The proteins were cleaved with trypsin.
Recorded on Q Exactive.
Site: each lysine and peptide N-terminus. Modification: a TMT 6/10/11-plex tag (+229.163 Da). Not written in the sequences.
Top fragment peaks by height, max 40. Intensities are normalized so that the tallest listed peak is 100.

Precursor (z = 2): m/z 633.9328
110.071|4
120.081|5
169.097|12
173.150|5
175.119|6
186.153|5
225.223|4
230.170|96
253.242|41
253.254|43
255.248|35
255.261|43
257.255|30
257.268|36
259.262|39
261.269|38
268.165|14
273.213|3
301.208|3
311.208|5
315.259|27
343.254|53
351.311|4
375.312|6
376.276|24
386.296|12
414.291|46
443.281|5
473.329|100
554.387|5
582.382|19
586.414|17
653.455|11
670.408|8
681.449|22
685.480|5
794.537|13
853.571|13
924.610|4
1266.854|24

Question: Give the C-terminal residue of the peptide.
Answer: Lysine, K.

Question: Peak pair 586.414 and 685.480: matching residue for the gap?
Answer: With a residue mass of 99.068, valine (V) matches the gap of 99.066.

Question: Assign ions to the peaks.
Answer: {"473.33": "y2", "230.17": "whole tag", "343.25": "b1", "414.29": "b2", "315.26": "a1", "376.28": "y1", "1266.85": "parent", "681.45": "b5", "582.38": "b4", "586.41": "y3", "268.17": "internal PAV", "794.54": "b6", "853.57": "y6", "169.10": "internal AP", "386.30": "a2", "653.46": "a5", "685.48": "y4", "554.39": "a4", "924.61": "y7"}

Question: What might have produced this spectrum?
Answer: LAPAVLPK
Posterior probability: 0.99
Alternatives: none